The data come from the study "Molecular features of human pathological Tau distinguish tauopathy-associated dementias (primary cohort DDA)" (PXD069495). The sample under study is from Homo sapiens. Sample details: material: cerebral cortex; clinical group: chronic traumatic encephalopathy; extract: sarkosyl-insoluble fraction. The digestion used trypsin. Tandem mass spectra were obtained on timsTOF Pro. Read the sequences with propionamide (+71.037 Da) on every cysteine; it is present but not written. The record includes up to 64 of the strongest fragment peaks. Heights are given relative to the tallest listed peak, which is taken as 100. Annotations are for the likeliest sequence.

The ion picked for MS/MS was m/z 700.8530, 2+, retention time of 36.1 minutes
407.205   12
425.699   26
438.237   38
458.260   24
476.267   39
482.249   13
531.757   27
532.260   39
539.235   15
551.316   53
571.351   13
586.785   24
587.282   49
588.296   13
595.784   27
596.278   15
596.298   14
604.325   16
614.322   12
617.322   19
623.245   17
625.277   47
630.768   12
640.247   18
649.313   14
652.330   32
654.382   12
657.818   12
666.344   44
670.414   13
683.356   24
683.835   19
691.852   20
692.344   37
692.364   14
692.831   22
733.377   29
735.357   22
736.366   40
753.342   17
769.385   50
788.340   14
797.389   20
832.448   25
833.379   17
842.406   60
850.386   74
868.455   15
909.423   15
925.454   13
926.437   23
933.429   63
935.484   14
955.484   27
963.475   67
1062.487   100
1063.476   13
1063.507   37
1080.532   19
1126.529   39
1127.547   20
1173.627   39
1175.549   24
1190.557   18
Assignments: 425.699 [b7 2+], 438.237 [y3], 458.260 [b4-H2O], 476.267 [b4], 482.249 [b8 2+], 531.757 [y8 2+], 551.316 [y4], 586.785 [y9-H2O 2+], 587.282 [b5-NH3], 595.784 [y9 2+], 604.325 [b5], 649.313 [y5-NH3], 652.330 [y10 2+], 666.344 [y5], 691.852 [prec-H2O 2+], 692.344 [prec-NH3 2+], 735.357 [b6], 797.389 [y6], 850.386 [b7], 925.454 [y7], 935.484 [a8], 963.475 [b8], 1062.487 [y8], 1126.529 [b9], 1190.557 [y9]
Likeliest peptide: PLQHQMDIYQK
Match confidence: high, 99%
Modified residues: none
Calculated monoisotopic mass: 1399.6918 Da
Error: -0.3 ppm
Explained intensity: 48%
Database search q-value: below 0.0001
Protein match: Transketolase (TKT, P29401)
Residues: 194-204
Organism: Homo sapiens
Observed mass: 1399.691 Da
Specificity: one end was not made by the enzyme
Order not fixed by the main ion series: Q10-K11